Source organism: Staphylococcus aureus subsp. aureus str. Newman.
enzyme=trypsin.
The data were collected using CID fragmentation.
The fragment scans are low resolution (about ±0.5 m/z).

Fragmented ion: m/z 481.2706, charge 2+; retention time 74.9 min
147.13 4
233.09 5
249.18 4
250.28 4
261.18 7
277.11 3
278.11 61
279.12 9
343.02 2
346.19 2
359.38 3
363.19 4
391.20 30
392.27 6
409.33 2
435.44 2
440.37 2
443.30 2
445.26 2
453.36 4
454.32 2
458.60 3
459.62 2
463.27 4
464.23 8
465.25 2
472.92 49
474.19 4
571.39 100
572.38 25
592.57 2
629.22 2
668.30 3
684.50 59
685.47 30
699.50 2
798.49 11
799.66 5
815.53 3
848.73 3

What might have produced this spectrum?
YNIPDLVK
Reliability: near certain, 99%

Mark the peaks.
147.13 y1, 359.38 y3, 571.39 y5, 684.50 y6, 798.49 y7, 278.11 b2, 391.20 b3, 815.53 b7, 261.18 b2-NH3, 699.50 b6-NH3, 250.28 a2, 363.19 a3, 392.27 b3 13C, 572.38 y5 13C, 685.47 y6 13C, 799.66 y7 13C